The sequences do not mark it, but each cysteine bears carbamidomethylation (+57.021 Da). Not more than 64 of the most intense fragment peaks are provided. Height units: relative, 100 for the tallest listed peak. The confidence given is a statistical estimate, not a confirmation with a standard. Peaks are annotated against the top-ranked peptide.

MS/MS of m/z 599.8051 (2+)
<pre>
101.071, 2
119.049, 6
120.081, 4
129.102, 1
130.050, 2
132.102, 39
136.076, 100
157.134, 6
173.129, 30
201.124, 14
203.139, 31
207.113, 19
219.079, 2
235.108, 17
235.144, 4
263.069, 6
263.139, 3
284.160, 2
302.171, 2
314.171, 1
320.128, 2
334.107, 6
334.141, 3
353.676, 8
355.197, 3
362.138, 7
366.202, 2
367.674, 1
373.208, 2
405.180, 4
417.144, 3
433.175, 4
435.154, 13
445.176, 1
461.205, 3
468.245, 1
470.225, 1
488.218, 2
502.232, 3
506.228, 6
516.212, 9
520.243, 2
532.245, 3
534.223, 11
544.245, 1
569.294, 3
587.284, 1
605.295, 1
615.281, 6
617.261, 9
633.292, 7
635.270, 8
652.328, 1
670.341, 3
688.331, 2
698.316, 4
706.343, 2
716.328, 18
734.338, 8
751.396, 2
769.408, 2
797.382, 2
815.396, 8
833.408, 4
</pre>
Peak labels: 132.102 y1 +L, 203.139 y2 +A, 366.202 y3 +Y, 201.124 b2 +TV, 302.171 b3 +T, 373.208 b4 +A, 520.243 b5 +M[Oxidation], 635.270 b6 +D, 734.338 b7 +V, 833.408 b8 +V, 284.160 b3-H2O, 355.197 b4-H2O, 502.232 b5-H2O, 617.261 b6-H2O, 670.341 b7-CH4SO, 716.328 b7-H2O, 769.408 b8-CH4SO, 815.396 b8-H2O, 173.129 a2, 706.343 a7, 207.113 int YA-CO, 219.079 int AM[Oxidation], 235.108 int YA, 235.144 int VY-CO, 263.069 int M[Oxidation]D, 263.139 int VY, 314.171 int DVV, 320.128 int TAM[Oxidation], 334.107 int AM[Oxidation]D, 362.138 int M[Oxidation]DV, 433.175 int AM[Oxidation]DV, 435.154 int TAM[Oxidation]D, 461.205 int M[Oxidation]DVV, 136.076 imm Y
Best candidate: TVTAM[Oxidation]DVVYAL
Confidence in the match: almost certain, 99%
Calculated mass: 1197.5951 Da
Error: +0.4 ppm
Share of listed intensity explained: 79%
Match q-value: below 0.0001
From protein: Histone H4 (H4C1, P62805)
Position in protein: 81-91
Species: Homo sapiens
Neutral mass: 1197.596 Da
Termini: one end was not made by the enzyme
Residues the ladder does not order: T1-V2

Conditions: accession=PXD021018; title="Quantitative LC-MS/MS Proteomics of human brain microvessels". The sample is from Homo sapiens. Sample conditions: material: brain microvessels; extract: tryptic peptides (FASP). Enzymatic digestion was performed using trypsin. Spectra were recorded on Q Exactive HF using HCD fragmentation.